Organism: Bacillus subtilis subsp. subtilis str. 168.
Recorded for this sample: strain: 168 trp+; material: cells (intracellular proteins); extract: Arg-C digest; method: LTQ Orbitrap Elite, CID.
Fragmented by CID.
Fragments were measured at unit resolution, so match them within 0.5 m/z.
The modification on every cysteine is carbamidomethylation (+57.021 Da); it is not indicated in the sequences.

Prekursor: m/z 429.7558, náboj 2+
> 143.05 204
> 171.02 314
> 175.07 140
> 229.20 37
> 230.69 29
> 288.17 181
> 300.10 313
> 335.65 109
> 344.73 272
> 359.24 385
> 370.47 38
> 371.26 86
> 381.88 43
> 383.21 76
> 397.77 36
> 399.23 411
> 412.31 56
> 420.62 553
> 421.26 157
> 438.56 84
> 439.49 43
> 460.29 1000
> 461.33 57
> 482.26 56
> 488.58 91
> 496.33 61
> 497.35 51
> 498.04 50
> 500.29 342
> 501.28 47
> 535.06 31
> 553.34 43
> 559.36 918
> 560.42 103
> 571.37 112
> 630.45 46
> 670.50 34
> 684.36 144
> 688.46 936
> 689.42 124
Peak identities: y_1 = 175.07, y_2 = 288.17, y_3 = 359.24, y_4 = 460.29, y_4 2+ = 230.69, y_5 = 559.36, y_6 = 688.46, y_6 2+ = 344.73, b_2 = 171.02, b_3 = 300.10, b_4 = 399.23, b_5 = 500.29, b_6 = 571.37, b_7 = 684.36, y_6-H2O = 670.50, y_6-H2O 2+ = 335.65, b_5-H2O = 482.26, b_6-H2O = 553.34, a_2 = 143.05, a_4 = 371.26, parent-H2O 2+ = 420.62, y_4 M+1 = 461.33, b_5 M+1 = 501.28, y_5 M+1 = 560.42, y_6 M+1 = 689.42
Leading candidate: GLEVTAIR, 99%
Mods: none; Formula: C37H67N11O12; Mass error: -0.0 ppm; Intensity explained: 88%; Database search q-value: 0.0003; Termini: one end was not made by the enzyme